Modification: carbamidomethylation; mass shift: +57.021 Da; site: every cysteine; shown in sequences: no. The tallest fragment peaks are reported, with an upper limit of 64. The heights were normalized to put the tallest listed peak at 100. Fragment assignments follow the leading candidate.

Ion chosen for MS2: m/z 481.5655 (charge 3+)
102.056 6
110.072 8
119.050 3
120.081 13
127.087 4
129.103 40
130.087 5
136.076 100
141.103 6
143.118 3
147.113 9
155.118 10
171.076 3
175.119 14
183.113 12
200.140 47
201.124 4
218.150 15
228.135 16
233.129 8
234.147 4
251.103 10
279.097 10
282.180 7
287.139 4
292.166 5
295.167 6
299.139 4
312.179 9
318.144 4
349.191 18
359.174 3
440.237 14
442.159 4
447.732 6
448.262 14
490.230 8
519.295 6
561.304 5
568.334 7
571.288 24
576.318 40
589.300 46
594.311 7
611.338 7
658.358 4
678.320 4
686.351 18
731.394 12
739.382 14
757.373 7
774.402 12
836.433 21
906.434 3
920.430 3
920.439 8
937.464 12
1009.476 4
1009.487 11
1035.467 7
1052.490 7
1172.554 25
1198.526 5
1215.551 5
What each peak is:
175.119  y1 +R
312.179  y2 +H
440.237  y3 +Q
611.338  y4 +K(+43.01)
774.402  y5 +Y
937.464  y6 +Y
1052.490  y7 +D
1215.551  y8 +Y
228.135  b2 +NI
594.311  y4-NH3
757.373  y5-NH3
920.439  y6-NH3
1035.467  y7-NH3
1198.526  y8-NH3
200.140  a2
442.159  int. YDY
110.072  immonium H
136.076  immonium Y
Rank 1: NIYDYYK(+43.01)QHR
Confidence in the match: good
Not ruled out: nothing close
Formula: C65H91N19O19; Matched intensity: 37%; Bond coverage: 8 of 9; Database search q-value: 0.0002; Neutral mass: 1441.675 Da

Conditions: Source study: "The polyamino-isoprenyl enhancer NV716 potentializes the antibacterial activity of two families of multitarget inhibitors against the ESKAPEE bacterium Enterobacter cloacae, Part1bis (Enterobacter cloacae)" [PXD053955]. The sample was obtained from Enterobacter cloacae. Experimental condition: strain: ATCC 23355; material: cell lysate; extract: streptavidin enrichment of click-labelled proteins. The proteins were cleaved with trypsin. Instrument: Q Exactive Plus. Fragment m/z values are singly charged equivalents where a charge could be assigned, and as recorded otherwise.